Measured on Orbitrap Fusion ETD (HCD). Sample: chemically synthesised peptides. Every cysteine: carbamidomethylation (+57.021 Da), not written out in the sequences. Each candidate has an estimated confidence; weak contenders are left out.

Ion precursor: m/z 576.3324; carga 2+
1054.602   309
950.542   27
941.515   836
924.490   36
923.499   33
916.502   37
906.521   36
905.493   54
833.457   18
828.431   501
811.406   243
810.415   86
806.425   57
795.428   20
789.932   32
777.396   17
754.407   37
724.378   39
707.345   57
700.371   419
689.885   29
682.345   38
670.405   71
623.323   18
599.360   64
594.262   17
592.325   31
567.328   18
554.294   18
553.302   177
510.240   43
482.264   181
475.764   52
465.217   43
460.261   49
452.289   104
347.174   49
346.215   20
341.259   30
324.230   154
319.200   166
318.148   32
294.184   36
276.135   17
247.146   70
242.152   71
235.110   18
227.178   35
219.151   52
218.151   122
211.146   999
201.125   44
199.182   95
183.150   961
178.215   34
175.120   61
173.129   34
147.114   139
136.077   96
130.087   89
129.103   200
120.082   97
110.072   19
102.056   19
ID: PLLQFAYTAK 99%
Modifications: none
Chemical formula: C56H86N12O14
Theoretical neutral mass: 1150.6386 Da
Precursor error: +10.1 ppm
Matched intensity: 86%
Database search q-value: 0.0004
Precursor neutral mass: 1150.650 Da
Specificity: one end was not made by the enzyme
Peak labels: 147.114 is y_1 | 218.151 is y_2 | 319.200 is y_3 | 482.264 is y_4 | 553.302 is y_5 | 700.371 is y_6 | 828.431 is y_7 | 941.515 is y_8 | 1054.602 is y_9 | 211.146 is b_2 | 324.230 is b_3 | 452.289 is b_4 | 599.360 is b_5 | 833.457 is b_7 | 129.103 is y_1-H2O | 130.087 is y_1-NH3 | 201.125 is y_2-NH3 | 810.415 is y_7-H2O | 811.406 is y_7-NH3 | 923.499 is y_8-H2O | 924.490 is y_8-NH3 | 916.502 is b_8-H2O | 183.150 is a_2 | 567.328 is prec-H2O++ | 199.182 is int. LL-CO | 227.178 is int. LL | 235.110 is int. AY | 242.152 is int. LQ | 276.135 is int. QF | 347.174 is int. QFA | 460.261 is int. LQFA | 510.240 is int. QFAY | 120.082 is F immonium | 136.077 is Y immonium